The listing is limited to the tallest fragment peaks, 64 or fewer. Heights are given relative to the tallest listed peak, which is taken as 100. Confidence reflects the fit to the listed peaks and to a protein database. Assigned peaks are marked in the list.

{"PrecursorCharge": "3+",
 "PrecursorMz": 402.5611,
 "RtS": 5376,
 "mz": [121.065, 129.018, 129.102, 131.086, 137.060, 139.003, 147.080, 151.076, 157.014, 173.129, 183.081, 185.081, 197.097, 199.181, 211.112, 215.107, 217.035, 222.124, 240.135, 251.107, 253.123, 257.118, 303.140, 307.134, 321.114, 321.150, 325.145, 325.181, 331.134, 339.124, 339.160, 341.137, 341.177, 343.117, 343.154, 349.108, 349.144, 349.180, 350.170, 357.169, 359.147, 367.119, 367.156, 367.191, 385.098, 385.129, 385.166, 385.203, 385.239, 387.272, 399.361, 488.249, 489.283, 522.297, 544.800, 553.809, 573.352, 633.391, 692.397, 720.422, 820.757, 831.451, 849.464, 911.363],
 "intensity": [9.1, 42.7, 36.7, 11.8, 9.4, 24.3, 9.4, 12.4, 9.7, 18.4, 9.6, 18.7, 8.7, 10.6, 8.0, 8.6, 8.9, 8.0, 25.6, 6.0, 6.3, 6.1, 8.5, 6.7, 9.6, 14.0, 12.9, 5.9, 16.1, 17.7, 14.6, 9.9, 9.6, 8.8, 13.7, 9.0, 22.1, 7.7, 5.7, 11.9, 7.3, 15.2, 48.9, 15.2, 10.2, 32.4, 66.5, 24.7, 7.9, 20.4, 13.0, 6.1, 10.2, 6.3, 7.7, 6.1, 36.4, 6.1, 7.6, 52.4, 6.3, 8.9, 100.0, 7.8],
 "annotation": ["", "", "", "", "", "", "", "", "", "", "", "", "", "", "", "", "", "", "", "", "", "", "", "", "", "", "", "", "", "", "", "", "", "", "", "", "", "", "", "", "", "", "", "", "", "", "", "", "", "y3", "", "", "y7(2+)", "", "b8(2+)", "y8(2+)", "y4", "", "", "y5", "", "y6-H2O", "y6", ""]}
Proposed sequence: VEKEFWRLV
Certainty: secure
Lower-ranked matches: -
Molecular formula: C58H88N14O14 | Monoisotopic mass: 1204.6604 Da | Backbone bonds with an ion: 7 of 8 | Precursor neutral mass: 1204.661 Da

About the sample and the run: Sampled organism(s): Homo sapiens. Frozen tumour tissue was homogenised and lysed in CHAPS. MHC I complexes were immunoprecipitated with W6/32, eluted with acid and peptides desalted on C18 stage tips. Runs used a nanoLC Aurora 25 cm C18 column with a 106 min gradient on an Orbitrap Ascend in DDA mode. The sample: material: primary tumor tissue (large intestine); clinical group: mucinous adenocarcinoma; extract: HLA class I peptides (W6/32 immunoprecipitation). These are peptides measured without any protease digest. Instrument: Orbitrap Ascend.